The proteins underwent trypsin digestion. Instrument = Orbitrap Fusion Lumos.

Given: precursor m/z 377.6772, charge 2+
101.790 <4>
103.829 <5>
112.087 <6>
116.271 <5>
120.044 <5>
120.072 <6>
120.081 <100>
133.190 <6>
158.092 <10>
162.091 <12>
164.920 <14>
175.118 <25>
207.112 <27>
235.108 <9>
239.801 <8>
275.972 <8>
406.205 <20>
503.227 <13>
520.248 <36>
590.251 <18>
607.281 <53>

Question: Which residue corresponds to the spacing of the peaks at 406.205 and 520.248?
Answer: Taking the difference yields 114.043, in agreement with asparagine (N), residue mass 114.043.

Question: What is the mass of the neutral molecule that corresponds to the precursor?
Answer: Applying (m/z − 1.00728) × 2 yields 753.340 Da.

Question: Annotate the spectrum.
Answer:
* 175.118 = y1
* 406.205 = y4
* 520.248 = y5
* 607.281 = y6
* 235.108 = b2
* 158.092 = y1-NH3
* 503.227 = y5-NH3
* 590.251 = y6-NH3
* 207.112 = a2
* 112.087 = Imm-R-NH3
* 120.081 = Imm-F

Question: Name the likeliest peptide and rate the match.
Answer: FSNSGSR
How sure: 99%

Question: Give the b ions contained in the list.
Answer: b2.

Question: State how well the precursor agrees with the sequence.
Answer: With a calculated m/z of 377.6776, the error comes to -1.0 ppm.

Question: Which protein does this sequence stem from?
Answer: Phospholipase A2, membrane associated (PLA2G2A, P14555), residues 88 to 94.